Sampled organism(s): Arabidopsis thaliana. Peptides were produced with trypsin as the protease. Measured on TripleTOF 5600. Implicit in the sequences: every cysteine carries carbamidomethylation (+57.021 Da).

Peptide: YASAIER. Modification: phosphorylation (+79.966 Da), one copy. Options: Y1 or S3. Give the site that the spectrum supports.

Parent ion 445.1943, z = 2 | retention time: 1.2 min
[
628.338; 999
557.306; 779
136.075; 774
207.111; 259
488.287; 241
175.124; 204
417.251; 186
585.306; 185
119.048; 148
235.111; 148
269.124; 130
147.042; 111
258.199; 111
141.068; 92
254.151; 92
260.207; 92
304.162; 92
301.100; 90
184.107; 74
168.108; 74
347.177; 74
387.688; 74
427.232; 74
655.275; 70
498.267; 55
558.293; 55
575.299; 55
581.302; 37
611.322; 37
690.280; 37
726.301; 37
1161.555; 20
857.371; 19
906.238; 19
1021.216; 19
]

The site that agrees with b(2) at 235.111 and y(5) at 655.275 is S3 and not Y1. site: S3 | peptide: YAS[Phospho]AIER.

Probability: 99%
Peak assignments: 136.075 is imm Y, 175.124 is y(1), 207.111 is a(2), 235.111 is b(2), 304.162 is y(2), 417.251 is y(3), 488.287 is y(4), 557.306 is y(5)-H3PO4, 628.338 is y(6)-H3PO4, 655.275 is y(5)